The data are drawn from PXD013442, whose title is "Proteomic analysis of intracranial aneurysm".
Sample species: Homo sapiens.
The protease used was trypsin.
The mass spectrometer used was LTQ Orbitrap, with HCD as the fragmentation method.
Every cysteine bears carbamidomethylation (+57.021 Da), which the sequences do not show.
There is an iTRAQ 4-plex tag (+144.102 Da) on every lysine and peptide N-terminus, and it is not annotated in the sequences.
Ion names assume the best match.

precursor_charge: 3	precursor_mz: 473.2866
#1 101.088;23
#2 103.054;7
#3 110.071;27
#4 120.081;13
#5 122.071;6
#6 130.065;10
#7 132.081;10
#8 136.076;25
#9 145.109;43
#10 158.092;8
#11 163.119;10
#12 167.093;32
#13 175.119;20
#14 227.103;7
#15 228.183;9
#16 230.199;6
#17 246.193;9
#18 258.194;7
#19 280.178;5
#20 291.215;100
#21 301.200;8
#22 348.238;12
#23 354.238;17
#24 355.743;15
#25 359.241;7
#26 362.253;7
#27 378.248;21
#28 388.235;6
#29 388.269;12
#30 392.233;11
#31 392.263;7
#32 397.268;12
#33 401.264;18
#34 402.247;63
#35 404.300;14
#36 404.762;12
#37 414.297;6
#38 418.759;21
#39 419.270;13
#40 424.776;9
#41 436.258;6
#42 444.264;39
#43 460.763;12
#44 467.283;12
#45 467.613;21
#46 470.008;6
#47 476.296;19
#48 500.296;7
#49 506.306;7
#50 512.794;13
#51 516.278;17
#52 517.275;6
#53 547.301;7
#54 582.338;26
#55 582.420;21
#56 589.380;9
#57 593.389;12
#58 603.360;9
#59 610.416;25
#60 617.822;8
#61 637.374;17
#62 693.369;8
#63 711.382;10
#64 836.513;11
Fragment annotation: {"y1": 291.215, "y2": 419.270, "y3": 582.338, "y4": 711.382, "b1": 258.194, "b2": 414.297, "b4": 610.416, "b5++": 354.238, "b6": 836.513, "b6++": 418.759, "b7++": 500.296, "y2-H2O": 401.264, "y2-NH3": 402.247, "y4-H2O": 693.369, "b2-NH3": 397.268, "b4-NH3": 593.389, "a1": 230.199, "a4": 582.420, "parent-H2O+++": 467.283, "parent-NH3+++": 467.613, "internal PE": 227.103, "imm. Y": 136.076, "whole tag": 145.109}
Best match: IRPVPEYQK (99%)
Modifications: only the fixed ones; Matched intensity: 49%; Bonds covered: 7 of 8; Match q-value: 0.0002; Measured neutral mass: 1416.838 Da; Order not fixed by the main ion series: P3-V4